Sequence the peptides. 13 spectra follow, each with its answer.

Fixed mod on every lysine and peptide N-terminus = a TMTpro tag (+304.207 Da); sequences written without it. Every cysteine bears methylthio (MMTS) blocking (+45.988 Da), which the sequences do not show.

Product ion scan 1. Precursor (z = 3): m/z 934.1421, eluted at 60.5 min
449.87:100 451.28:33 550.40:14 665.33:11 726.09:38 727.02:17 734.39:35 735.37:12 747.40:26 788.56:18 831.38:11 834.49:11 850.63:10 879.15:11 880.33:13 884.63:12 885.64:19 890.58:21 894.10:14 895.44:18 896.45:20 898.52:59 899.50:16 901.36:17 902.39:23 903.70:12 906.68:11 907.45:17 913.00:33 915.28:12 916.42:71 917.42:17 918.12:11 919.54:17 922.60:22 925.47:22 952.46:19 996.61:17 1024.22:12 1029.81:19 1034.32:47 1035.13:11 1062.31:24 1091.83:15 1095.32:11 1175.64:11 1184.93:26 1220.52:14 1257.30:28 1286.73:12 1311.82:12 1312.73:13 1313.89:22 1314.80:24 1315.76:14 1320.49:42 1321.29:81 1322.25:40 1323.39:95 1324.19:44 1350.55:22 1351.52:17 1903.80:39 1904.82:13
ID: QGEDNSTAQDTEELEKEIR
Match confidence: probable, 90%
Modifications: only the fixed ones
Molecular formula: C103[13C]14H192N28[15N]4O46
Explained intensity: 19%
Protein's organism: Homo sapiens
Assignments: 1034.32 = y15^2, 726.09 = y9^2, 734.39 = b4, 1257.30 = b17^2, 1184.93 = y18^2, 1350.55 = b10, 1313.89 = b18^2, 1351.52 = b10 isotope, 907.45 = a6, 1091.83 = y16^2 or y6, 1220.52 = y7, 735.37 = b4 isotope, 1175.64 = y18-18^2

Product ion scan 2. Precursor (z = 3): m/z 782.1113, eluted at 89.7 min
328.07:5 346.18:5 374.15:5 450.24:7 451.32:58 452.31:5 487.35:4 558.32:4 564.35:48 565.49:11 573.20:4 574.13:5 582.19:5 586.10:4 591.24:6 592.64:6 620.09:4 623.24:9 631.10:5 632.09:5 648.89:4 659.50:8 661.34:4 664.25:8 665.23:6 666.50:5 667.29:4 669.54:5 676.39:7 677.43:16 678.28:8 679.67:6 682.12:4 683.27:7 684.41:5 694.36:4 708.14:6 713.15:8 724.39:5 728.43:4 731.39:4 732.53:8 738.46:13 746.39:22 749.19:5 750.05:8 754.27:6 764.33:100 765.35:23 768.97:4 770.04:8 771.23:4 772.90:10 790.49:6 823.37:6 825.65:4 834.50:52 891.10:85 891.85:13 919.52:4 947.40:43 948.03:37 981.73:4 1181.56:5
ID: EIEFGTSLDEEIILK
Match confidence: confident, 99%
Modifications: only the fixed ones
Molecular formula: C94[13C]14H176N18[15N]4O34
Explained intensity: 44%
Protein's organism: Homo sapiens
Assignments: 891.10 = b13^2, 451.32 = y1, 834.50 = b12^2, 564.35 = y2, 947.40 = b14^2, 677.43 = y3, 565.49 = y2 isotope, 678.28 = y3 isotope, 676.39 = b3, 790.49 = y4, 823.37 = b4, 1181.56 = b8, 452.31 = y1 isotope, 919.52 = y5

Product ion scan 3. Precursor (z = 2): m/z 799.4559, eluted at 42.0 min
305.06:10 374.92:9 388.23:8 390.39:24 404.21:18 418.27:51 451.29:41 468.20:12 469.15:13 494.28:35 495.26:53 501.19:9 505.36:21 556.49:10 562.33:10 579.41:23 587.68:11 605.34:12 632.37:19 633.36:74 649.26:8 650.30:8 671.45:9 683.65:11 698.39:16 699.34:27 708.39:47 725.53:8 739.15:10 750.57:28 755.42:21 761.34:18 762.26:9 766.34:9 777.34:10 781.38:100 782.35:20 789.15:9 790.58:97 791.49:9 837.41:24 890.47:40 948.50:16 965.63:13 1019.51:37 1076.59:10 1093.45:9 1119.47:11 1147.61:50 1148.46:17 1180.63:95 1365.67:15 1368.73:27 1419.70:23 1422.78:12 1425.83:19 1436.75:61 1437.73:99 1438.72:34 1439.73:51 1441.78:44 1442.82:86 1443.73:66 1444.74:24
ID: LSQQEEQK
Match confidence: confident, 99%
Modifications: only the fixed ones
Molecular formula: C56[13C]14H118N14[15N]4O23
Explained intensity: 40%
Protein's organism: Homo sapiens
Assignments: 790.58 = precursor-18^2, 1180.63 = y7, 633.36 = b3, 418.27 = b1, 1147.61 = b7, 708.39 = y3, 451.29 = y1, 890.47 = b5, 1019.51 = b6, 390.39 = a1, 837.41 = y4, 579.41 = y2, 505.36 = b2, 761.34 = b4, 1148.46 = b7 isotope, 948.50 = y5-17, 965.63 = y5, 605.34 = a3, 562.33 = y2-17, 1093.45 = y6, 762.26 = b4 isotope

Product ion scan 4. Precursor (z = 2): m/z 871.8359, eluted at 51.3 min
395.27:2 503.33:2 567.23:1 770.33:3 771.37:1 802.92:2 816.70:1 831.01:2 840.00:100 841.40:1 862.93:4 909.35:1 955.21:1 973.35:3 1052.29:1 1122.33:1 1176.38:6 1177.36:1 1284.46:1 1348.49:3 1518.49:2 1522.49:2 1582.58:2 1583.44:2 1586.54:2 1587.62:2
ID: M[+15.9949]DCQECPEGYR
Match confidence: probable, 90%
Modifications: oxidation on M1
Molecular formula: C62[13C]7H108N16[15N]2O24S5
Explained intensity: 17%
Protein's organism: Homo sapiens
Assignments: 1176.38 = y9, 862.93 = precursor-18^2, 973.35 = b5, 770.33 = y6, 1348.49 = b8, 395.27 = y3, 567.23 = b2, 1177.36 = y9 isotope, 1122.33 = b6, 771.37 = y6 isotope

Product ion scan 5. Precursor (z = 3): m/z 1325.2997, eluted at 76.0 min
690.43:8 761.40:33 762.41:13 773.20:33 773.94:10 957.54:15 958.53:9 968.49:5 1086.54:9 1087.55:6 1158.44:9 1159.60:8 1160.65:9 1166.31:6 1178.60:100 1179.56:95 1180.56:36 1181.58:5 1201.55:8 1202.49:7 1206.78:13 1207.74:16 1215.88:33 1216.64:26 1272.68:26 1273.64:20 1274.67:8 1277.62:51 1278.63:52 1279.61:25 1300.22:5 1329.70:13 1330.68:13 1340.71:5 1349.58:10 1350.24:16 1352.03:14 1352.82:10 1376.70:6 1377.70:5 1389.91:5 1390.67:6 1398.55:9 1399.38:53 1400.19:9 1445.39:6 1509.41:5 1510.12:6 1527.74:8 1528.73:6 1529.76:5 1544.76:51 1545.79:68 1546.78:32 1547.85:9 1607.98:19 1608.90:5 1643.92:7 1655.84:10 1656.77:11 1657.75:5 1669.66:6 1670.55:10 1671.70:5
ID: QEQAPVEDAGPTGANEDDSDVPAVVPLSEYDAVER
Match confidence: probable, 90%
Modifications: only the fixed ones
Molecular formula: C162[13C]7H262N42[15N]2O66
Explained intensity: 49%
Protein's organism: Homo sapiens
Assignments: 1178.60 = y10, 1277.62 = y11, 1544.76 = y14, 1215.88 = b21^2, 761.40 = b4, 773.20 = y14^2, 1272.68 = b9, 1273.64 = b9 isotope, 957.54 = b6, 1352.03 = y26^2, 1206.78 = b21-18^2, 1329.70 = b10, 1330.68 = b10 isotope, 762.41 = b4 isotope, 1656.77 = b14 isotope, 1349.58 = b24^2, 1655.84 = b14, 1398.55 = b25^2, 958.53 = b6 isotope, 1086.54 = b7, 1201.55 = b8, 690.43 = b3, 1527.74 = b12, 1202.49 = b8 isotope, 1643.92 = y15, 1528.73 = b12 isotope, 1376.70 = y12, 1166.31 = b20^2, 1087.55 = b7 isotope, 1509.41 = y29^2, 1377.70 = y12 isotope, 968.49 = y8

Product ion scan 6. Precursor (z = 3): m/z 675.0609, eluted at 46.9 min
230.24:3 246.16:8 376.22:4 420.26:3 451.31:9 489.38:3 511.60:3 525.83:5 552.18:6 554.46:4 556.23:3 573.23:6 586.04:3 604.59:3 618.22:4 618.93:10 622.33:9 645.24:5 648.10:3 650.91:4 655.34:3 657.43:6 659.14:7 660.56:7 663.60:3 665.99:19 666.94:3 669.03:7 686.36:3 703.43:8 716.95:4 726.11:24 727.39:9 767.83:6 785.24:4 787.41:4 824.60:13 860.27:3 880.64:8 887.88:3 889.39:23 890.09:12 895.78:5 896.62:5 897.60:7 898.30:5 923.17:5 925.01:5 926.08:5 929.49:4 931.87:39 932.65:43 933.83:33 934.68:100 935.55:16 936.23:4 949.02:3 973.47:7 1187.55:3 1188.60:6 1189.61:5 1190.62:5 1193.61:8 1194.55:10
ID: AIEKGETLPTEAR
Match confidence: confident, 99%
Modifications: only the fixed ones
Molecular formula: C76[13C]14H153N19[15N]4O28
Explained intensity: 20%
Protein's organism: Homo sapiens
Assignments: 726.11 = b8^2, 889.39 = b11^2, 824.60 = y12^2, 618.93 = b6^2, 703.43 = y10^2, 246.16 = y2, 973.47 = y9, 573.23 = y5, 925.01 = b12^2, 787.41 = y7, 376.22 = b1, 556.23 = y5-17, 686.36 = y6, 489.38 = b2

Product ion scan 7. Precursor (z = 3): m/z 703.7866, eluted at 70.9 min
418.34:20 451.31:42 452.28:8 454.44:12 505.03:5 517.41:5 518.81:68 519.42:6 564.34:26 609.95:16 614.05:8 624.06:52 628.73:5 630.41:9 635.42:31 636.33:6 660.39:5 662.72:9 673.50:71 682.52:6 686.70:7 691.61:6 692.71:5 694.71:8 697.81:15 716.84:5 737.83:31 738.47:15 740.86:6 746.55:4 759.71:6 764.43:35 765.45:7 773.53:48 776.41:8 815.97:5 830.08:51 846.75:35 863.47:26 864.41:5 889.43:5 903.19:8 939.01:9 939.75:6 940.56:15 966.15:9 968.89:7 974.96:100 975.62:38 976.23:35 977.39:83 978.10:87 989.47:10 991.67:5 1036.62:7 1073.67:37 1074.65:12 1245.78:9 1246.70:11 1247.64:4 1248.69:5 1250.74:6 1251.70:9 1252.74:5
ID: LGKEPLVEALK
Match confidence: confident, 99%
Modifications: only the fixed ones
Molecular formula: C79[13C]21H172N16[15N]6O25
Explained intensity: 52%
Protein's organism: Homo sapiens
Assignments: 673.50 = b7^2, 518.81 = b4^2, 624.06 = b6^2, 830.08 = b10^2, 773.53 = b9^2, 451.31 = y1, 1073.67 = y7, 764.43 = y4, 846.75 = y10^2, 737.83 = b8^2, 635.42 = y3, 564.34 = y2, 863.47 = y5, 418.34 = b1, 697.81 = precursor-18^3, 1074.65 = y7 isotope, 454.44 = b3^2, 1246.70 = b6, 452.28 = y1 isotope, 1036.62 = b4, 765.45 = y4 isotope, 636.33 = y3 isotope, 864.41 = y5 isotope, 1247.64 = b6 isotope

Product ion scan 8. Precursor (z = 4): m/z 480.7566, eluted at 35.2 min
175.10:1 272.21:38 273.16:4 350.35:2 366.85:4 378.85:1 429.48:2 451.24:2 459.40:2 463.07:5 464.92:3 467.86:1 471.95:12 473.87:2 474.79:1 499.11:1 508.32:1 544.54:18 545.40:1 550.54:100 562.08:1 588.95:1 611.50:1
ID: GHSLGTASGNPHLDPR
Match confidence: confident, 99%
Modifications: only the fixed ones
Molecular formula: C75[13C]7H131N25[15N]2O26
Explained intensity: 78%
Protein's organism: Homo sapiens
Assignments: 550.54 = b14^3, 272.21 = y2, 544.54 = b14-18^3, 464.92 = b7^2

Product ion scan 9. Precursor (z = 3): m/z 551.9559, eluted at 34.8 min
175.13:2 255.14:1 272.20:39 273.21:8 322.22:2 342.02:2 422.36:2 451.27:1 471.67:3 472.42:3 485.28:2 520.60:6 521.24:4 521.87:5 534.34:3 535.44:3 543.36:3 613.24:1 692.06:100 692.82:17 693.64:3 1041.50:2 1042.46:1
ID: NAESHVVPEDPR
Match confidence: probable, 90%
Modifications: only the fixed ones
Molecular formula: C64[13C]7H113N19[15N]2O24
Explained intensity: 72%
Protein's organism: Homo sapiens
Assignments: 692.06 = b10^2, 272.20 = y2, 521.24 = b7^2, 471.67 = b6^2, 175.13 = y1, 1041.50 = b7, 613.24 = y5, 1042.46 = b7 isotope

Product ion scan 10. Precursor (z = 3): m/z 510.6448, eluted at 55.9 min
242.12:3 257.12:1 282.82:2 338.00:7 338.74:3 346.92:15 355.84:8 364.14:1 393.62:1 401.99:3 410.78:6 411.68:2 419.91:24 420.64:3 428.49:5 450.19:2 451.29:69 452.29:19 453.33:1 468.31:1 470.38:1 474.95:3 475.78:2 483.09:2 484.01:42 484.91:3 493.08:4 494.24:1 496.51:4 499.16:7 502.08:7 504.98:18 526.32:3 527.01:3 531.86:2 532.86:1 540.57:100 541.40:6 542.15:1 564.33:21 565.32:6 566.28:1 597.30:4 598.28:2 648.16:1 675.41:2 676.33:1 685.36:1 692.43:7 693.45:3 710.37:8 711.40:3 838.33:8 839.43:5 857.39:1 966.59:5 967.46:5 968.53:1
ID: YELQQIK
Match confidence: probable, 85%
Competing matches: YEIQQLK, unlikely, 15%
Modifications: only the fixed ones
Molecular formula: C58[13C]14H118N12[15N]4O19
Explained intensity: 77%
Assignments for the first candidate: 540.57 = b6^2, 451.29 = y1, 484.01 = b5^2, 419.91 = b4^2, 564.33 = y2, 452.29 = y1 isotope, 504.98 = precursor-18^3, 346.92 = y3^2, 710.37 = b3, 838.33 = b4, 692.43 = y3, 565.32 = y2 isotope, 839.43 = b4 isotope, 966.59 = b5, 597.30 = b2, 711.40 = b3 isotope, 693.45 = y3 isotope, 282.82 = y2^2, 598.28 = b2 isotope

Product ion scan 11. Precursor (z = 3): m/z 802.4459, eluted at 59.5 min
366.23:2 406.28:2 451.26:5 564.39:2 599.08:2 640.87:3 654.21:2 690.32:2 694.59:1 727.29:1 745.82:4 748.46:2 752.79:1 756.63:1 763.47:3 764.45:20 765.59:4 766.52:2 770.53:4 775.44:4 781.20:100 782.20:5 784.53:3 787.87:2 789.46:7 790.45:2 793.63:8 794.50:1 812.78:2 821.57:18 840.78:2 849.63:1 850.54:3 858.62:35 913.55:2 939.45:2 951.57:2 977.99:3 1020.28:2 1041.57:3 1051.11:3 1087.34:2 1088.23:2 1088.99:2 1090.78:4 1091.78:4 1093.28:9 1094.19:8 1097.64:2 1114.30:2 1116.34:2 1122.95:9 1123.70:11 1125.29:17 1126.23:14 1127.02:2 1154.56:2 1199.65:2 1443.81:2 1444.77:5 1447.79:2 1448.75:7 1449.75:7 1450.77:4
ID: STFSFSM[+15.9949]TKPSEK
Match confidence: probable, 90%
Modifications: oxidation on M7
Molecular formula: C89[13C]21H176N18[15N]6O32S
Explained intensity: 15%
Protein's organism: Homo sapiens
Assignments: 764.45 = y4, 821.57 = b9^2, 1444.77 = y7, 451.26 = y1, 765.59 = y4 isotope, 977.99 = b12^2, 913.55 = b11^2, 599.08 = y5^2

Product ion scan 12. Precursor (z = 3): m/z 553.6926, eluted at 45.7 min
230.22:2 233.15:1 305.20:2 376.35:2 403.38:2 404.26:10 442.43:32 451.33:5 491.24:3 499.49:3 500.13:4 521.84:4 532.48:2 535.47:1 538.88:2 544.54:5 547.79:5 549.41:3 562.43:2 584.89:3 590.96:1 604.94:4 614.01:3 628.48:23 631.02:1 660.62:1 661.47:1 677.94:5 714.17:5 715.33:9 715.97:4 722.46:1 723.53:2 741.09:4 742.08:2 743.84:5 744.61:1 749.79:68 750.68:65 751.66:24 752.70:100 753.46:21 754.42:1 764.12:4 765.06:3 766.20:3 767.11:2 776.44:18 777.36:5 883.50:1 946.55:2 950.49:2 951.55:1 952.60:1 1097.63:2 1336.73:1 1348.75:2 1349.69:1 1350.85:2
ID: VSAVDKK
Match confidence: confident, 99%
Modifications: only the fixed ones
Molecular formula: C56[13C]21H134N12[15N]6O20
Explained intensity: 24%
Protein's organism: Homo sapiens
Assignments: 442.43 = y2^2, 628.48 = y6^2, 776.44 = b5, 404.26 = b1, 777.36 = b5 isotope, 451.33 = y1, 547.79 = precursor-18^3, 500.13 = y3^2, 604.94 = b6^2, 491.24 = b2, 549.41 = y4^2, 584.89 = y5^2, 376.35 = a1, 562.43 = b3

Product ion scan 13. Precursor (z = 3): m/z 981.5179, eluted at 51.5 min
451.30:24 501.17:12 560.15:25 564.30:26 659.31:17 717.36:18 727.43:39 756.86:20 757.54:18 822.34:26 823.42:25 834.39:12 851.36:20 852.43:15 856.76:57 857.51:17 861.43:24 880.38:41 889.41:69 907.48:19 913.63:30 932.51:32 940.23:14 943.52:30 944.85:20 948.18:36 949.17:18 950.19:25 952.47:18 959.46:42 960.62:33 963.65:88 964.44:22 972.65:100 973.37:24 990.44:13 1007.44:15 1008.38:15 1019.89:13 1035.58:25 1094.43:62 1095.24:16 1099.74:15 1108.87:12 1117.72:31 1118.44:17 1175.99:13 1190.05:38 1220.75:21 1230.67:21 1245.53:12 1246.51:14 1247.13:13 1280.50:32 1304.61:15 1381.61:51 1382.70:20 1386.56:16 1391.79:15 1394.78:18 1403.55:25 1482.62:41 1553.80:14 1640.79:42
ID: KDNQESSDAELSSSEYIK
Match confidence: confident, 99%
Modifications: only the fixed ones
Molecular formula: C107[13C]21H207N25[15N]6O46
Explained intensity: 27%
Protein's organism: Homo sapiens
Assignments: 1094.43 = b4, 856.76 = b10^2 or y4, 727.43 = y3, 1190.05 = b16^2, 948.18 = b12-18^2, 1117.72 = y7, 913.63 = b11^2, 943.52 = y5, 564.30 = y2, 451.30 = y1, 1230.67 = y8, 756.86 = b8^2, 1095.24 = b4 isotope, 1099.74 = b15-18^2 or y7-18, 1246.51 = b17^2, 1108.87 = b15^2

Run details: Species of origin: Homo sapiens. Streptavidin pull-down of biotinylated proteins, on-bead LysC/trypsin digestion, TMTpro 16-plex labelling, high-pH reversed-phase fractionation into 5 fractions; nanoLC C18 on Orbitrap Fusion Lumos, SPS-MS3 reporter quantitation. Recorded for this sample: strain: neuroblastoma cell line expressing inducible ALK-BirA*; material: cells; extract: streptavidin pull-down of biotinylated proteins. Digestion protease: trypsin. Fragment spectra were generated by CID and measured on Orbitrap Fusion Lumos. Fragment tolerance: 0.5 m/z.